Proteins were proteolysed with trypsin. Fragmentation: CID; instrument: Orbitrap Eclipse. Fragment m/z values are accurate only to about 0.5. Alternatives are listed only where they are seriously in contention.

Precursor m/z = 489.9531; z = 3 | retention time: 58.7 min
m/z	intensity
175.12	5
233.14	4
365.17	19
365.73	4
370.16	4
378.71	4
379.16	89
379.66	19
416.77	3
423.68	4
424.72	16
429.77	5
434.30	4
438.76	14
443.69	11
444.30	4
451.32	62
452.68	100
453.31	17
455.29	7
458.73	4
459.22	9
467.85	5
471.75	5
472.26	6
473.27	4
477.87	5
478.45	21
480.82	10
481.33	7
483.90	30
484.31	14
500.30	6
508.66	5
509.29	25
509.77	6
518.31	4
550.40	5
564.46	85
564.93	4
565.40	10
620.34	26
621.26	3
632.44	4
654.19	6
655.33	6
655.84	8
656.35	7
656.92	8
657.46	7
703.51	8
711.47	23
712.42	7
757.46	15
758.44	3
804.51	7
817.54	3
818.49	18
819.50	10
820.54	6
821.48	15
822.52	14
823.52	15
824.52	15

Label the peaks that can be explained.
451.32 y1 +K[+304.2071], 564.46 y2 +L, 711.47 y3 +F, 424.72 y4^2+ +H, 620.34 b3 +[+304.2071]-EAD, 757.46 b4 +H, 379.16 b4^2+, 452.68 b5^2+ +F, 484.31 p-H2O^3+, 621.26 b3 M+1, 712.42 y3 M+1, 758.44 b4 M+1

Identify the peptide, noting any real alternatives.
[+304.2071]-EADHFLK[+304.2071]
Confidence: 98%

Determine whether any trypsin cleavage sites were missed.
Count: 0.

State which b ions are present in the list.
b3, b4 and b5.